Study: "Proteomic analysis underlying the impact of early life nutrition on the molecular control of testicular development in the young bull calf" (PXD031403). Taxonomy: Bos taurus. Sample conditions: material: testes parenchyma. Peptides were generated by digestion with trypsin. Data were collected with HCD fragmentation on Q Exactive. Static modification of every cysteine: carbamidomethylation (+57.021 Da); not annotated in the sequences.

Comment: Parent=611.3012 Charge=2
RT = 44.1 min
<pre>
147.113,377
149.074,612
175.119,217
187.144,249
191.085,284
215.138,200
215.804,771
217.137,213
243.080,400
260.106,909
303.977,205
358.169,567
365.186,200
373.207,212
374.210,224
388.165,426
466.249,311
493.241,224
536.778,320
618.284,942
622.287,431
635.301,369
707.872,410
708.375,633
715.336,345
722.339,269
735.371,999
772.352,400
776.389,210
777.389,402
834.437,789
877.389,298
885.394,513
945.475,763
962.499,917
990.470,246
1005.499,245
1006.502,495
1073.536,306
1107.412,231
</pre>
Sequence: MQQVLEQMSK (99%)
PTMs: none
Monoisotopic mass: 1220.5893 Da
Mass error: -1.2 ppm
Matched intensity: 41%
Backbone bonds with an ion: 7 of 9
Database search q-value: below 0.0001
Protein: Golgin A2 (GOLGA2, A0A3Q1LTM9)
Measured neutral mass: 1220.588 Da
Residues whose order the peaks leave open: M1-Q2, M8-S9
Fragment assignments: 147.11 -> y1, 243.08 -> b2-17, 260.11 -> b2, 365.19 -> y3, 388.17 -> b3, 493.24 -> y4, 536.78 -> y9-18^2, 622.29 -> y5, 735.37 -> y6, 834.44 -> y7, 945.48 -> y8-17, 962.50 -> y8, 1073.54 -> y9-17